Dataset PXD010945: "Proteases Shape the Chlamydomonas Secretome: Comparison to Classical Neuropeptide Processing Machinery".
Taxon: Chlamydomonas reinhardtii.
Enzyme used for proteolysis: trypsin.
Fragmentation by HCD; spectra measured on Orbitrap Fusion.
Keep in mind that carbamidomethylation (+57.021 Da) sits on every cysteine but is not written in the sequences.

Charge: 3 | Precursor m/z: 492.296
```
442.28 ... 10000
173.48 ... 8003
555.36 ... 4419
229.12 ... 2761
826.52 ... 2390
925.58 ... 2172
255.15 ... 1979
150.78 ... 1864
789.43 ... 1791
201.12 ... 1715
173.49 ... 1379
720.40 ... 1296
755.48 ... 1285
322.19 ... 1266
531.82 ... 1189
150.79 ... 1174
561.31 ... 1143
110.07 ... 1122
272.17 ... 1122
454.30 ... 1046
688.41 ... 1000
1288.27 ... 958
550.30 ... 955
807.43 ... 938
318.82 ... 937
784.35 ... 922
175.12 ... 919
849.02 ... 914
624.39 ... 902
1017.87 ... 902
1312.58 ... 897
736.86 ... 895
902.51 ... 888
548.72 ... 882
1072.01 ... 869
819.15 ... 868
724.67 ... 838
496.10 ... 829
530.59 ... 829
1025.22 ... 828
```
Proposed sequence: VEIAHVASLIGLPR [0.99]
PTMs: none; Chemical formula: C67H115N19O18; Calculated mass: 1473.8667 Da; Bonds covered: 11 of 13; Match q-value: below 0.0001; Measured neutral mass: 1473.866 Da; Order not fixed by the main ion series: I3-A4, G11-L12
Fragment assignments: 110.07 = H immonium | 175.12 = y1 | 201.12 = a2 | 229.12 = b2 | 255.15 = y2-NH3 | 272.17 = y2 | 322.19 = int(IAH) | 442.28 = y4 | 531.82 = y10 2+ | 550.30 = b5 | 555.36 = y5 | 688.41 = y13 2+ | 720.40 = b7 | 755.48 = y7 | 789.43 = b8-H2O | 807.43 = b8 | 826.52 = y8 | 902.51 = b9-H2O | 925.58 = y9